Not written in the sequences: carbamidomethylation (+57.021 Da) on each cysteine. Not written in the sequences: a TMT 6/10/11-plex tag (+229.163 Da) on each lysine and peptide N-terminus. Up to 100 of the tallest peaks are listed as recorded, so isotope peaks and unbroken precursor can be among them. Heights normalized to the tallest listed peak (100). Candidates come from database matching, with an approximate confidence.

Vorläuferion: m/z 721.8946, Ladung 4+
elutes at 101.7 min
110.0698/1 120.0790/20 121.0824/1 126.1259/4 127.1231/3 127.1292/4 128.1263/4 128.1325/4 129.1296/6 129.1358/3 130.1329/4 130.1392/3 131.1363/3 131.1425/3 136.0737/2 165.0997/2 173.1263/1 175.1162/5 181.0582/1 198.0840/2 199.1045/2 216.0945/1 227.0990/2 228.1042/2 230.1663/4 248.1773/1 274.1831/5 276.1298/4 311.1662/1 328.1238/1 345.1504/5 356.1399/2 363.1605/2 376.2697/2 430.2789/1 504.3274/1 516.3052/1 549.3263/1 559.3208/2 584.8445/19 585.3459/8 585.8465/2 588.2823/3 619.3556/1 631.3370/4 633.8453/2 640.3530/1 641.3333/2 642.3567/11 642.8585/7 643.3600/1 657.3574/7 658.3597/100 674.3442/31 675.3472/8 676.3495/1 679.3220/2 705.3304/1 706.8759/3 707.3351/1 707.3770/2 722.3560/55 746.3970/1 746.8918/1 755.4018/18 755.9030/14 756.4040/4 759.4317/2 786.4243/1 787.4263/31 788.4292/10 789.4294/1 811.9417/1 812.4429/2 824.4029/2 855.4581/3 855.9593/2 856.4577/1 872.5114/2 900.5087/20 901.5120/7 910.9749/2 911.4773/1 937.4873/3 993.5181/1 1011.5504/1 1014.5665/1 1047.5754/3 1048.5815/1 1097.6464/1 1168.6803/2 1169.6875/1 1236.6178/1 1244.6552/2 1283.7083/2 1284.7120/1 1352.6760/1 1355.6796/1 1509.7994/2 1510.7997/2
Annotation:
m/z 175.1162: y1
m/z 274.1831: y2
m/z 516.3052: y4
m/z 1097.6464: y7
m/z 549.3263: y7++
m/z 1168.6803: y8
m/z 584.8445: y8++
m/z 1283.7083: y9
m/z 642.3567: y9++
m/z 706.8759: y10++
m/z 1509.7994: y11
m/z 755.4018: y11++
m/z 811.9417: y12++
m/z 855.4581: y13++
m/z 430.2789: b2
m/z 559.3208: b3
m/z 674.3442: b4
m/z 787.4263: b5
m/z 900.5087: b6
m/z 1047.5754: b7
m/z 633.8453: y9-NH3++
m/z 746.3970: y11-H2O++
m/z 910.9749: y14-NH3++
m/z 1244.6552: b9-H2O
m/z 759.4317: a5
m/z 872.5114: a6
m/z 198.0840: internal-QS-H2O
m/z 199.1045: internal-PE-CO
m/z 216.0945: internal-QS
m/z 227.0990: internal-PE
m/z 276.1298: internal-FQ
m/z 345.1504: internal-FQS-H2O
m/z 363.1605: internal-FQS
m/z 110.0698: Imm-H
m/z 120.0790: Imm-F
m/z 230.1663: intact tag
m/z 126.1259: tag reporter
m/z 127.1231: tag reporter
m/z 127.1292: tag reporter
m/z 128.1263: tag reporter
m/z 128.1325: tag reporter
m/z 129.1296: tag reporter
m/z 129.1358: tag reporter
m/z 130.1329: tag reporter
m/z 130.1392: tag reporter
m/z 131.1363: tag reporter
m/z 131.1425: tag reporter
m/z 121.0824: Imm-F iso1
m/z 585.3459: y8++ iso1
m/z 585.8465: y8++ iso2
m/z 642.8585: y9++ iso1
m/z 643.3600: y9++ iso2
m/z 675.3472: b4 iso1
m/z 676.3495: b4 iso2
m/z 707.3770: y10++ iso1
m/z 746.8918: y11-H2O++ iso1
m/z 755.9030: y11++ iso1
m/z 756.4040: y11++ iso2
m/z 788.4292: b5 iso1
m/z 789.4294: b5 iso2
m/z 812.4429: y12++ iso1
m/z 855.9593: y13++ iso1
m/z 856.4577: y13++ iso2
m/z 901.5120: b6 iso1
m/z 911.4773: y14-NH3++ iso1
m/z 1048.5815: b7 iso1
m/z 1169.6875: y8 iso1
m/z 1284.7120: y9 iso1
m/z 1510.7997: y11 iso1
Peptide call: SLEDLIFQSLPEN(deam)ASHKLEVR, probability 99%
Calculated monoisotopic mass: 2883.5748 Da
Error: -8.8 ppm
Cleavages seen: 16 of 20
Species: Mus musculus
Neutral mass: 2883.549 Da
Order not shown by the fragments: S1-L2, S15-K17, L18-E19

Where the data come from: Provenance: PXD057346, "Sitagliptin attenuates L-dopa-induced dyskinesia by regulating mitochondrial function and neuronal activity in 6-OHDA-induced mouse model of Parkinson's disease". organism=Mus musculus. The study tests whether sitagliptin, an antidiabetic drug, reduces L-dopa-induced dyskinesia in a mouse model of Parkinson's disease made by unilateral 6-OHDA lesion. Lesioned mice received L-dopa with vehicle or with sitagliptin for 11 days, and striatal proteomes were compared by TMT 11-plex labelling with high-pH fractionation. Sample details: run type: fraction series; material: striatum; mixed conditions: vehicle + L-dopa and sitagliptin + L-dopa; fraction: fraction 09. Protein digestion was performed with trypsin. Fragmentation was carried out by HCD, with Orbitrap Exploris 240 as the instrument.